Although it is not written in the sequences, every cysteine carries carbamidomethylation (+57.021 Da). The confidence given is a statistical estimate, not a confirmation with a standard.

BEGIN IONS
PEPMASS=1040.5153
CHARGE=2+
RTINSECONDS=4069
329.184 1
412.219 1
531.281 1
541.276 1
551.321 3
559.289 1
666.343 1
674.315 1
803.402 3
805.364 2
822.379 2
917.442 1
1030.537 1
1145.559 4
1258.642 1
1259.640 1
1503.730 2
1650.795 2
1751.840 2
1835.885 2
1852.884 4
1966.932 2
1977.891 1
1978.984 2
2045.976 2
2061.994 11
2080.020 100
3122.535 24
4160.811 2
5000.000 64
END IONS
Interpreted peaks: 2080.020 (p); 1852.884 (y16); 1145.559 (y10); 551.321 (y5); 803.402 (y7); 1835.885 (y16-NH3); 822.379 (b7); 805.364 (b7-NH3); 1503.730 (y13); 1966.932 (y17); 1751.840 (y15); 1650.795 (y14); 666.343 (y6); 329.184 (b3); 1030.537 (y9); 1259.640 (y11 isotope); 559.289 (b5-H2O); 917.442 (y8); 1258.642 (y11); 412.219 (b4-H2O); 674.315 (b6-NH3)
Best match: INTTFNMIDLNHDGYIAK (tentative, 60%) / INTTFNMLDLNHDGYIAK (speculative, 30%)
Leucine and isoleucine cannot be told apart here.
Measured neutral mass: 2079.016 Da

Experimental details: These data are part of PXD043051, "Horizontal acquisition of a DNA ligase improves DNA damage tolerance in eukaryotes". Organism: Adineta vaga. Experimental condition: material: whole animal soluble protein extract. Proteins were cut into peptides with trypsin. Acquisition instrument: timsTOF Pro.